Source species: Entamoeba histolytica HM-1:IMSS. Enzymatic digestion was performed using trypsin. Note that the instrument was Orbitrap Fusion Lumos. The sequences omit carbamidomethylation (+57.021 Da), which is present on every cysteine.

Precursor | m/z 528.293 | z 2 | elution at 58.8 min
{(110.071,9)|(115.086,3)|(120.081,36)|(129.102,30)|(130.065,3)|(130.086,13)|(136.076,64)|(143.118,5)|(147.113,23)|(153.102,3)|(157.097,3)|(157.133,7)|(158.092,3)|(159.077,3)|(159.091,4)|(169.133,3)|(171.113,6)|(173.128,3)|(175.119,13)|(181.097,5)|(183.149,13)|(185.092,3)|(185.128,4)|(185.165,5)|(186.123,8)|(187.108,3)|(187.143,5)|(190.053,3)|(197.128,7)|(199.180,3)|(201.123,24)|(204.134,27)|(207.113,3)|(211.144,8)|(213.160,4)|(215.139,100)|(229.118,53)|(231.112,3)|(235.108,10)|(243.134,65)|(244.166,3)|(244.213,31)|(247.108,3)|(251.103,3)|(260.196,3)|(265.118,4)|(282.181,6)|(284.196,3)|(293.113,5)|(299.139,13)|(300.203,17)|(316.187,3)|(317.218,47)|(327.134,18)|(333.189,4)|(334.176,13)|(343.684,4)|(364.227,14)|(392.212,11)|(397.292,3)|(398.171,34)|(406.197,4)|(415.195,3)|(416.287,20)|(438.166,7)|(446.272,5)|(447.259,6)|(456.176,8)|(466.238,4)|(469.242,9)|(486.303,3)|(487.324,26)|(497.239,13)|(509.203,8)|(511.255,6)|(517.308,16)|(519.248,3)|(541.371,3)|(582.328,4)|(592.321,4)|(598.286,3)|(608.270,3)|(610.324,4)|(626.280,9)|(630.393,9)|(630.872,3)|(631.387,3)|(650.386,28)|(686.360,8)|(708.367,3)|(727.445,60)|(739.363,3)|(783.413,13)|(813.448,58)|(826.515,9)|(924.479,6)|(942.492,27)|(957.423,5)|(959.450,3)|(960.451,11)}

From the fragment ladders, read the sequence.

The precursor's neutral mass is 1054.571 Da, given m/z 528.293 and charge 2+.

y ladder (C-terminus first), start = water + proton (19.018):
y1 147.113: +128.095 = K
y2 204.134: +57.021 = G
y3 317.218: +113.084 = L/I
y4 416.287: +99.069 = V
y5 487.324: +71.037 = A
y6 650.386: +163.062 = Y
y7 813.448: +163.062 = Y
y8 942.492: +129.044 = E
From: last y ion; to: whole peptide (MH+); difference: 113.09 = L/I

Series: b; read from: N-terminus; start: a proton (1.007):
b2 243.134: +242.127 = a gap (could be E + L/I, or K + N, in either order)
b3 406.197: +163.063 = Y
b ion 739.363: +333.166 = a gap (could be F + W, in either order)
(MH+ - H2O) less the final b ion: 298.21 = a gap, not read here

Match = IEYYAVLGK, mass (calc.) = 1054.570 Da. The steps do not tell L from I, so the letters chosen there are not shown by the ladders.

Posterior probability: 99%
Peak annotations: 129.102 y1-H2O; 130.086 y1-NH3; 136.076 immonium Y; 143.118 int AV-CO; 147.113 y1; 171.113 int AV; 185.165 int VL-CO; 186.123 y2-H2O; 187.108 y2-NH3; 204.134 y2; 207.113 int YA-CO; 213.160 int VL; 215.139 a2; 235.108 int YA; 243.134 b2; 244.166 y5²⁺; 265.118 int EY-CO; 284.196 int AVL; 293.113 int EY; 299.139 int YY-CO; 317.218 y3; 327.134 int YY; 334.176 int YAV; 398.171 int YYA; 406.197 b3; 416.287 y4; 438.166 int EYY-H2O; 447.259 int YAVL; 456.176 int EYY; 487.324 y5; 497.239 int YYAV; 650.386 y6; 739.363 b6; 813.448 y7; 924.479 y8-H2O; 942.492 y8